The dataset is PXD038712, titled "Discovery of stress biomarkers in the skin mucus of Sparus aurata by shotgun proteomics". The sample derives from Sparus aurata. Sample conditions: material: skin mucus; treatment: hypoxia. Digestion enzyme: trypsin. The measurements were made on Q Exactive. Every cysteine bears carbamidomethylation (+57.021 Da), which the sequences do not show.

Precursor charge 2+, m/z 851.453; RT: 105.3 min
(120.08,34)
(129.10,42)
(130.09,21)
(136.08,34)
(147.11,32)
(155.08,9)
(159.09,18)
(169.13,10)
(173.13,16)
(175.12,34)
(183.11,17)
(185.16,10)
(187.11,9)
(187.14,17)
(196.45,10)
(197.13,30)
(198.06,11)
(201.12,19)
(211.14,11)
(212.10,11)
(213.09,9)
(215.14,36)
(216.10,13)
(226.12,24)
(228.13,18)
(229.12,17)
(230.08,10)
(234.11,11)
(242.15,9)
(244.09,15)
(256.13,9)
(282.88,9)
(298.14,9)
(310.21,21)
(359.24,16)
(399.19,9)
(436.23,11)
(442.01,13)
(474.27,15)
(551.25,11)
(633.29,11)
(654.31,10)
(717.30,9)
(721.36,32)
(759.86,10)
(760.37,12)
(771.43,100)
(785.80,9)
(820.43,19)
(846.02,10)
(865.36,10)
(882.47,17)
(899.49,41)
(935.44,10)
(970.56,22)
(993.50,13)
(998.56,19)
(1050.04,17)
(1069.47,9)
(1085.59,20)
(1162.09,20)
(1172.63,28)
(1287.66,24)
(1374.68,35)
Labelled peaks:
ion	m/z
y7	771.43
y8	899.49
b2	215.14
y13	1374.68
y1	175.12
b2-H2O	197.13
y11	1172.63
y12	1287.66
b3-H2O	310.21
y10	1085.59
y9	998.56
y8-NH3	882.47
a2	187.14
y3	359.24
y4	474.27
Likeliest peptide: ITLSDSSVQPSLDALR (0.99)
Modified residues: none
Formula: C72H124N20O27
Theoretical neutral mass: 1700.8945 Da
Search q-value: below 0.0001
Protein match: E3 SUMO-protein ligase RanBP2 (RANBP2, A0A671X3V7)
Residues: 244-259